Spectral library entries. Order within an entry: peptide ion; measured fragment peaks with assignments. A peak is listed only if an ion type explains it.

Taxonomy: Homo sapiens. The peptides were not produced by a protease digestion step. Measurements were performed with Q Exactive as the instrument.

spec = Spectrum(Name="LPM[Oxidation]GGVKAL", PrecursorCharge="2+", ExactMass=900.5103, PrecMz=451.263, peaks={132.102: (9, "y1"), 183.149: (5, "a2"), 203.138: (5, "y2"), 211.145: (4, "b2"), 385.716: (6, "b8^2"), 458.206: (3, "int(PM[Oxidation]GGV)"), 544.346: (4, "y6"), 571.289: (3, "b6"), 586.297: (3, "int(PM[Oxidation]GGVK)"), 627.386: (5, "y7-64"), 691.378: (9, "y7"), 788.433: (100, "y8")})
ID confidence: 0.99

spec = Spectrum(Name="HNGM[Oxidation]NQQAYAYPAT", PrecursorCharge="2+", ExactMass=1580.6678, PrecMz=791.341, peaks={136.074: (23, "immonium Y"), 141.102: (17, "int(PA-28)"), 169.097: (41, "int(PA)"), 191.104: (5, "y2"), 270.145: (36, "y3-18"), 288.155: (100, "y3"), 332.158: (4, "int(AYP)"), 413.661: (8, "b7^2"), 440.678: (5, "b8-17^2"), 451.222: (11, "y4"), 522.198: (6, "b9-17^2"), 530.719: (11, "b9^2"), 698.271: (7, "b6"), 826.322: (7, "b7"), 897.359: (68, "b8"), 996.426: (11, "b9-64"), 1060.425: (23, "b9"), 1067.466: (25, "b10-64"), 1131.463: (85, "b10"), 1230.526: (42, "b11-64"), 1277.503: (8, "b11-17"), 1294.529: (84, "b11")})
ID confidence: 0.99

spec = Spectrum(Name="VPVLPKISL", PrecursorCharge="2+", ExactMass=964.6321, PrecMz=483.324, peaks={132.102: (7, "y1"), 169.134: (27, "a2"), 197.128: (36, "b2"), 201.123: (3, "y2-18"), 219.134: (16, "y2"), 226.155: (17, "int(PK)"), 296.196: (6, "b3"), 310.212: (13, "int(PVL)"), 339.239: (14, "int(LPK)"), 409.281: (4, "b4"), 426.271: (4, "int(PKIS)"), 452.323: (7, "int(LPKI)"), 460.314: (4, "y4"), 535.360: (3, "int(PVLPK)"), 539.356: (6, "y5-18"), 557.366: (73, "y5"), 648.446: (9, "int(PVLPKI)"), 652.439: (2, "y6-18"), 670.449: (51, "y6"), 769.517: (22, "y7"), 848.566: (3, "y8-18"), 866.570: (100, "y8"), 965.637: (7, "p")})
ID confidence: 0.99